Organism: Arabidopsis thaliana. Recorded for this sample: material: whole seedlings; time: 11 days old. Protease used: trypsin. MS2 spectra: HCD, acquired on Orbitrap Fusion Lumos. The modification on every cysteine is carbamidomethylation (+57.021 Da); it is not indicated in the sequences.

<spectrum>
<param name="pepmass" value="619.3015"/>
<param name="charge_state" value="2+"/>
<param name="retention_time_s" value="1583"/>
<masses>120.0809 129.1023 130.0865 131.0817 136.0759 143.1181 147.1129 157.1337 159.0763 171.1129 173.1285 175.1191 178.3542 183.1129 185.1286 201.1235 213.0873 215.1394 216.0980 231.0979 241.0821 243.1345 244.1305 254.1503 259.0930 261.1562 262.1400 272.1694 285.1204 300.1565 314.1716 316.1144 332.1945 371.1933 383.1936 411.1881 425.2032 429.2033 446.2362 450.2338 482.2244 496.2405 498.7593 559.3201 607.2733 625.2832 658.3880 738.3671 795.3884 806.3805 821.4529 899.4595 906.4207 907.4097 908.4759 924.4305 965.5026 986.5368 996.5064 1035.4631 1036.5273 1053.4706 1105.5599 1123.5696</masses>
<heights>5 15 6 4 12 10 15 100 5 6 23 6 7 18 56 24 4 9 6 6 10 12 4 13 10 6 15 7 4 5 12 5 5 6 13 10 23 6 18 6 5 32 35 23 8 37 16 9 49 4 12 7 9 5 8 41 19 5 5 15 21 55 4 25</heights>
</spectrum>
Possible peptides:
1. ALEEGIEAYDK | very high, 99%
Calculated monoisotopic mass: 1236.5874 Da; Intensity explained: 62%
Assignments: 129.10 -> y1-H2O | 130.09 -> y1-NH3 | 136.08 -> imm. Y | 143.12 -> int(GI-CO) | 147.11 -> y1 | 157.13 -> a2 | 171.11 -> int(GI) | 185.13 -> b2 | 215.14 -> int(LE-CO) | 231.10 -> int(EE-CO) | 241.08 -> int(EE-H2O) | 243.13 -> int(LE) | 244.13 -> y2-H2O | 259.09 -> int(EE) | 262.14 -> y2 | 300.16 -> int(EGI) | 314.17 -> b3 | 316.11 -> int(EEG) | 371.19 -> int(GIEA) | 425.20 -> y3 | 482.22 -> b5-H2O | 496.24 -> y4 | 607.27 -> y5-H2O | 625.28 -> y5 | 738.37 -> y6 | 795.39 -> y7 | 906.42 -> y8-H2O | 907.41 -> y8-NH3 | 924.43 -> y8 | 1035.46 -> y9-H2O | 1053.47 -> y9
Another precursor seems to contribute: ISAGSYVLNANK [z=2] - 201.12 -> b2 | 261.16 -> y2 | 332.19 -> y3 | 446.24 -> y4 | 559.32 -> y5 | 658.39 -> y6 | 821.45 -> y7 | 965.50 -> y9 | 1123.57 -> y11